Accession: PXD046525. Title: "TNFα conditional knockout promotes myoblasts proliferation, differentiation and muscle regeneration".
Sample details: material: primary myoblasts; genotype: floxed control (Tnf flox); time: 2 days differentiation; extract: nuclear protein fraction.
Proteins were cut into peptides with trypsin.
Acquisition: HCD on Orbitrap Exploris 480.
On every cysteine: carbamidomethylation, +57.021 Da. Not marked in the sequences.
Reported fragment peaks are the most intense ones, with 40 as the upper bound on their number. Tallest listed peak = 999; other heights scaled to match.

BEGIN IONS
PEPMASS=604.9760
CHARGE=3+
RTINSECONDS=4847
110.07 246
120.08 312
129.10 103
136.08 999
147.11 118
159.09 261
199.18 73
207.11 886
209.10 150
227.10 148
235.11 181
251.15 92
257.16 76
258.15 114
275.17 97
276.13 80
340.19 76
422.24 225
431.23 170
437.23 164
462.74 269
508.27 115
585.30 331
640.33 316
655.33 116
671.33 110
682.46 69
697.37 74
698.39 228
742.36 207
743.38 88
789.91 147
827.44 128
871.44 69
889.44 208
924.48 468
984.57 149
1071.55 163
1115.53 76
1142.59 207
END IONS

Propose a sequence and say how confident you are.
AYWLHAFPELYFQK 99%

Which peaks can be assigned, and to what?
147.11 y1, 275.17 y2, 422.24 y3, 585.30 y4, 698.39 y5, 827.44 y6, 924.48 y7, 462.74 y7^2, 1071.55 y8, 1142.59 y9, 640.33 y10^2, 789.91 y12^2, 871.44 y13^2, 235.11 b2, 671.33 b5, 742.36 b6, 889.44 b7, 1115.53 b9, 129.10 y1-H2O, 257.16 y2-H2O, 258.15 y2-NH3, 207.11 a2, 209.10 int(HA), 227.10 int(PE), 251.15 int(LH), 276.13 int(FQ), 340.19 int(PEL), 437.23 int(WLH), 508.27 int(WLHA), 110.07 imm H, 120.08 imm F, 136.08 imm Y, 159.09 imm W

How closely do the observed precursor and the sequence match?
The mass error is +1.5 ppm, as the calculated m/z is 604.9751.

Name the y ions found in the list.
y1, y2, y3, y4, y5, y6, y7, y8, y9, y10, y12 and y13.

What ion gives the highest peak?
The peak at m/z 136.08 is imm Y: the immonium ion of tyrosine.